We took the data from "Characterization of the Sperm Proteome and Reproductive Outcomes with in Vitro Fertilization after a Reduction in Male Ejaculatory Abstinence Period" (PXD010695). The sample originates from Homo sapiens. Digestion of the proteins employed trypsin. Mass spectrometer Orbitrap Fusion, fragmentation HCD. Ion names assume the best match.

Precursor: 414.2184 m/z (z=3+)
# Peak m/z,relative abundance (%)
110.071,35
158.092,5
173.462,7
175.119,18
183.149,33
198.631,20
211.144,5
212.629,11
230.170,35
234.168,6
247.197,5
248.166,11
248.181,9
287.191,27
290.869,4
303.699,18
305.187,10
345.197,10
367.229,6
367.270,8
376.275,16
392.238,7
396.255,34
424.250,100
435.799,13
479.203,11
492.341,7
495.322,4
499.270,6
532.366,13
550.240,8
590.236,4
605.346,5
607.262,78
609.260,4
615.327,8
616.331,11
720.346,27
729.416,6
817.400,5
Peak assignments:
- y1 +R, 175.12
- y4 +SGC[Carbamidomethyl], 479.20
- y5 +A, 550.24
- y6 +G, 607.26
- y7 +L, 720.35
- y8 +P, 817.40
- b1 +[TMT6plex]-G, 287.19
- b2 +H, 424.25
- b2²⁺, 212.63
- y1-NH3, 158.09
- y6-NH3, 590.24
- a2, 396.26
- int. PL-CO, 183.15
- int. PL, 211.14
- imm. H, 110.07
- whole tag, 230.17
Possible peptides: {"[TMT6plex]-GHPLGASGC[Carbamidomethyl]R": "99%"}
PTMs: a TMT 6/10/11-plex tag on the N-terminus and carbamidomethylation on C9 | Monoisotopic mass: 1239.6345 Da | Intensity explained: 67% | Backbone bonds with an ion: 7 of 9 | Protein match: Acetyl-CoA acetyltransferase, cytosolic (ACAT2, Q9BWD1) | Residues: 352-361 | Protein's organism: Homo sapiens | Neutral mass: 1239.633 Da | Residues whose order the peaks leave open: S7-C9